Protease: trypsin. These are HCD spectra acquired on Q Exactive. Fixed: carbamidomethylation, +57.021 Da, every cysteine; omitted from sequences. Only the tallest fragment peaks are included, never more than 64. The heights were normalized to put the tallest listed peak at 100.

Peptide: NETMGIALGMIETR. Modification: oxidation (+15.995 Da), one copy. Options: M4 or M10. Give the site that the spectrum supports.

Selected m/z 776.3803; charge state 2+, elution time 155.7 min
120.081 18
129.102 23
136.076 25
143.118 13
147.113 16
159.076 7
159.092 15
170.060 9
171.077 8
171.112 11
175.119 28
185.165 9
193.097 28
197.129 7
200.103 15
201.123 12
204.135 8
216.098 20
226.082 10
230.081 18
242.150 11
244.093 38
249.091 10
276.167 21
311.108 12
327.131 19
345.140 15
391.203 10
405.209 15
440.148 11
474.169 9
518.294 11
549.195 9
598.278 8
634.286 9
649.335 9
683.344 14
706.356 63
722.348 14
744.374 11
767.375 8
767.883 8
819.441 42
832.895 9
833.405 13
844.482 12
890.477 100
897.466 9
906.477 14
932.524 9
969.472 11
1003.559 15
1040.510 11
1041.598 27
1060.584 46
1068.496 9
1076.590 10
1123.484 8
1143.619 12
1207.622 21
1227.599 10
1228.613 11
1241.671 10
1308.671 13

The modification is placed on M4, which gives NETM(ox)GIALGMIETR. When tested against y6 at 706.356, y8 at 890.477 and y10 at 1060.584, the placement at M4 holds and the placement at M10 does not.

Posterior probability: 0.99
Assignments: 175.119 = y1, 276.167 = y2, 405.209 = y3, 518.294 = y4, 649.335 = y5, 706.356 = y6, 819.441 = y7, 890.477 = y8, 1003.559 = y9, 1060.584 = y10, 1207.622 = y11, 1308.671 = y12, 244.093 = b2, 345.140 = b3, 549.195 = b5, 1143.619 = y11-CH4SO, 226.082 = b2-H2O, 327.131 = b3-H2O, 474.169 = b4-H2O, 216.098 = a2, 767.375 = p-H2O²⁺, 143.118 = int. GI-CO, 171.112 = int. GI, 242.150 = int. GIA, 249.091 = int. TM(ox), 767.883 = p-H2O²⁺+i